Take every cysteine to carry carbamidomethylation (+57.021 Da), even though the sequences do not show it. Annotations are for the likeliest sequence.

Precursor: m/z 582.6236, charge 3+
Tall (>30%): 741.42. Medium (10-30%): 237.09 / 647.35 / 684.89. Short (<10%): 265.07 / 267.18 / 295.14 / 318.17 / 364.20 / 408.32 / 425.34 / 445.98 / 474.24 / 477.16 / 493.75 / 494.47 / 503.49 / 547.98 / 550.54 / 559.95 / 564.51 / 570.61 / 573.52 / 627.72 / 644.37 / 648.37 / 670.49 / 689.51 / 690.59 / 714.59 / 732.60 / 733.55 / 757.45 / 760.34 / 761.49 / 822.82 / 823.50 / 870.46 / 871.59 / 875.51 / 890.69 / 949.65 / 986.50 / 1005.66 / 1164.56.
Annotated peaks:
318.17	y2
647.35	y5
760.34	y6
559.95	y9^2
627.72	y10^2
684.89	y11^2
741.42	y12^2
822.82	y13^2
265.07	b2
986.50	b8
237.09	a2
648.37	y5 isotope
First choice: TYINK(+8.01)DQDIVDDYK(+8.01) (99%)
Modified residues: a heavy SILAC label on K5 and a heavy SILAC label on K14 | Chemical formula: C64[13C]12H116N14[15N]4O28 | Monoisotopic mass: 1744.8490 Da | Mass error: -0.0 ppm | Intensity explained: 64% | From protein: GTP cyclohydrolase FolE2 (folE2, A6QEL9) | Organism: Staphylococcus aureus | Order not fixed by the main ion series: D6-D8, V10-D12, Y13-K14

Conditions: Species sampled: Staphylococcus aureus subsp. aureus str. Newman. Digestion: trypsin. Fragment tolerance: 0.5 m/z.